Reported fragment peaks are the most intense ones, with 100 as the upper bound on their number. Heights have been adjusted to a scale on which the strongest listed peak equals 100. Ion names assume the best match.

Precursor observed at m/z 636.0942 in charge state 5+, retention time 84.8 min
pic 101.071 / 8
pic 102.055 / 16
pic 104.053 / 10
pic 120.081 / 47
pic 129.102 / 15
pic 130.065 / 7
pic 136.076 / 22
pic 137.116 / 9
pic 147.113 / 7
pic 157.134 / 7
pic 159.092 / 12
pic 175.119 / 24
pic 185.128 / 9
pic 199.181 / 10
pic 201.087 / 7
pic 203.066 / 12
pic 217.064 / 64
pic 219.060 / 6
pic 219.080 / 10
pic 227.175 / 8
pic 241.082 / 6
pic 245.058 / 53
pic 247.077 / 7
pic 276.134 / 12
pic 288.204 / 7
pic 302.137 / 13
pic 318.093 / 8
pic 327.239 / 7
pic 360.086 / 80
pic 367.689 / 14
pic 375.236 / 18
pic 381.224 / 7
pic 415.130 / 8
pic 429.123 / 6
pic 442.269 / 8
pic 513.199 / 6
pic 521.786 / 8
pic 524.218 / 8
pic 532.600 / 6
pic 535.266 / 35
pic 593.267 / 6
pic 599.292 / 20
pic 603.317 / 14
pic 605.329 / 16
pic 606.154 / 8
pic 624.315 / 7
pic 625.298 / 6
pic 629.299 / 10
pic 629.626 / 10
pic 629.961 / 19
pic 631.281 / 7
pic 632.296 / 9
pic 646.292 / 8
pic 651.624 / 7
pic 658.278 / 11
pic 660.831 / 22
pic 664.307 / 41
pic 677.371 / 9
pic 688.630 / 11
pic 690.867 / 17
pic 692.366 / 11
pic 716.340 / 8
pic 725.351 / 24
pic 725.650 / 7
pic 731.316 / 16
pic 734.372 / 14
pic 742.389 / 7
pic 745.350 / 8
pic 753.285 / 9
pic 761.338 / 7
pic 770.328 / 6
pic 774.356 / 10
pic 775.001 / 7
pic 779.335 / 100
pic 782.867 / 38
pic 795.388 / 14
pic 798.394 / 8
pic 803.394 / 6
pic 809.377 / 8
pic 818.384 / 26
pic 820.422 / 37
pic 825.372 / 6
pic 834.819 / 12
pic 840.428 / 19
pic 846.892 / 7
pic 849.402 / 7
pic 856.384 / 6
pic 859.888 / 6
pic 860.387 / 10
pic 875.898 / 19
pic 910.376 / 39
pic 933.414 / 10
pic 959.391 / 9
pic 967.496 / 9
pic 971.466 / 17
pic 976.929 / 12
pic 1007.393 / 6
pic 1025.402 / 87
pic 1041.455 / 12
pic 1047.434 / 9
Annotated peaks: 147.113 (y1) | 521.786 (y10++) | 603.317 (y11++) | 660.831 (y12++) | 725.351 (y13++) | 782.867 (y14++) | 818.384 (y15++) | 875.898 (y16++) | 933.414 (y17++) | 976.929 (y18++) | 651.624 (y18+++) | 1041.455 (y19++) | 327.239 (b3) | 442.269 (b4) | 605.329 (b5) | 692.366 (b6) | 820.422 (b7) | 967.496 (b8) | 129.102 (y1-H2O) | 716.340 (y13-H2O++) | 774.356 (y14-NH3++) | 809.377 (y15-H2O++) | 803.394 (b7-NH3) | 318.093 (internal-SDD) | 101.071 (Imm-Q) | 102.055 (Imm-E) | 120.081 (Imm-F) | 136.076 (Imm-Y)
Candidate: KVVDYSQFQESDDADEDYGRDSGPPTKK - 0.99
Modifications: none; Elemental formula: C135H202N36O53; Theoretical neutral mass: 3175.4218 Da; Protein match: Nuclear ubiquitous casein and cyclin-dependent kinase substrate 1 (NUCKS1, Q9H1E3); Neutral mass: 3175.435 Da; Residues the ladder does not order: K1-V3, G19-K27

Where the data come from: Material from Homo sapiens was analysed. Conditions of this sample: material: FFPE prostate tissue; extract: whole cell protein extract; method: super-SILAC spike-in, SAX fractionation, Q Exactive. The peptides come from proteins digested with trypsin. Fragmentation = HCD.